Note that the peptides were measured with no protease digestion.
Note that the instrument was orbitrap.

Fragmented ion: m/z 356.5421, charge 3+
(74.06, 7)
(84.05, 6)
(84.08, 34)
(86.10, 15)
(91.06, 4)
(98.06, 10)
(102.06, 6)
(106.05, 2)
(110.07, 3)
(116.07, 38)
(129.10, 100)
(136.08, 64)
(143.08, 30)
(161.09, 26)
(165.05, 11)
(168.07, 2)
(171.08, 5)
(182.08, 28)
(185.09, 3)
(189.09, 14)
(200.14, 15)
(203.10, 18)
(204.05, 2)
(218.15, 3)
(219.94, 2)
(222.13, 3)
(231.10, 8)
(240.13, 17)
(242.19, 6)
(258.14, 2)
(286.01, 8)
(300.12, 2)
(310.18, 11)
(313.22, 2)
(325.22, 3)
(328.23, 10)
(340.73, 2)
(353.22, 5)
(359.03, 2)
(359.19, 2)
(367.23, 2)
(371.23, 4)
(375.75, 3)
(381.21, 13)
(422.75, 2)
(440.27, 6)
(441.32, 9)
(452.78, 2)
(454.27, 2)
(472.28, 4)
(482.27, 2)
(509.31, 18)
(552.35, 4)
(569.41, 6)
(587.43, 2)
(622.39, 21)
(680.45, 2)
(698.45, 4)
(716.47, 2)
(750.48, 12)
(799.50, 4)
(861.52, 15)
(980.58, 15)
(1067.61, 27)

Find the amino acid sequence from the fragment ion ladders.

The precursor sits at m/z 356.5421 with charge 3+, so the neutral mass is 1066.604 Da.

Reading from the C-terminal end, the y series starts at water plus a proton (19.018):
y1 182.08: +163.06 = Y
y2 310.18: +128.10 = K
y3 381.21: +71.03 = A
y4 509.31: +128.10 = K
y5 622.39: +113.08 = L/I
y6 750.48: +128.09 = K
y8 980.58: +230.10 = perhaps E + T, or M + V (order unknown)
Delta mass, final y ion to intact peptide (MH+): 87.03 = S

Putting the steps together: S{230.10}KLKAKY. This is not a full sequence. Read L as L or I.

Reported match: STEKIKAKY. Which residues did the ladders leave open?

TE accounts for the 230.10 gap (calc. 230.090).
The peptide's calculated mass is 1066.602 Da.

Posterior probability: 99%
Peaks accounted for:
182.08 → y1
310.18 → y2
381.21 → y3
509.31 → y4
622.39 → y5
750.48 → y6
375.75 → y6^2+
440.27 → y7^2+
980.58 → y8
189.09 → b2
367.23 → y6-NH3^2+
861.52 → y7-H2O
171.08 → b2-H2O
300.12 → b3-H2O
161.09 → a2
1067.61 → precursor
313.22 → IKA internal
328.23 → KAK internal
353.22 → EKI-H2O internal
359.19 → TEK internal
371.23 → EKI internal
441.32 → KIKA internal
472.28 → TEKI internal
74.06 → imm(T)
84.05 → imm(E-H2O)
84.08 → imm(K-NH3)
86.10 → imm(L/I)
102.06 → imm(E)
136.08 → imm(Y)